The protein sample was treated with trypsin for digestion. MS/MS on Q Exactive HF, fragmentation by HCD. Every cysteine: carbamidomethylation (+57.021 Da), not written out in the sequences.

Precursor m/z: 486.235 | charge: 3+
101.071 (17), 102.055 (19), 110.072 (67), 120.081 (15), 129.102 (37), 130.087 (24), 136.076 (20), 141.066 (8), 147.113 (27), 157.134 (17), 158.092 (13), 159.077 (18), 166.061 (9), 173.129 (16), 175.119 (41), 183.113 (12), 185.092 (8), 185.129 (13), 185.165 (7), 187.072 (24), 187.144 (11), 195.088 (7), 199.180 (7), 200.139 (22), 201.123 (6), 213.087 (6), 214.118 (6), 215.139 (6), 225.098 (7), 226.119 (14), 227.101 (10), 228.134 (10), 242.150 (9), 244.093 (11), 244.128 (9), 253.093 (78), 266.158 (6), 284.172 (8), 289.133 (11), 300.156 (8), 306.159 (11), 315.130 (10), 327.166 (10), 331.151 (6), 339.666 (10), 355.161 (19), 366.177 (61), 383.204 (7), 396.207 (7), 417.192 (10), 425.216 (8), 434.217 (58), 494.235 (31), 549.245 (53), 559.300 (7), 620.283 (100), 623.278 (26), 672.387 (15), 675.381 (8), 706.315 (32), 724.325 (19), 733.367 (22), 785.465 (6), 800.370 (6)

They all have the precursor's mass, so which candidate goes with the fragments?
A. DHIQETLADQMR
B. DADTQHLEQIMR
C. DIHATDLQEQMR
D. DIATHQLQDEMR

Option A. Matched fragment ions of the b and y series: 11 for A, 3 for B, 4 for C and 3 for D.

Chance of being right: 0.99
Fragment ions: 620.283 = y5; 253.093 = b2; 110.072 = immonium H; 366.177 = b3; 434.217 = y3; 549.245 = y4; 175.119 = y1; 706.315 = b6-H2O; 494.235 = b4; 623.278 = b5; 187.072 = internal AD; 733.367 = y6; 102.055 = immonium E; 724.325 = b6; 159.077 = internal AD-CO; 157.134 = internal LA-CO; 101.071 = immonium Q; 158.092 = y1-NH3; 185.129 = internal LA; 289.133 = y2-NH3; 306.159 = y2; 187.144 = internal TL-CO; 244.093 = internal DQ; 417.192 = y3-NH3; 315.130 = internal ADQ; 242.150 = internal IQ; 300.156 = internal LAD; 225.098 = a2; 215.139 = internal TL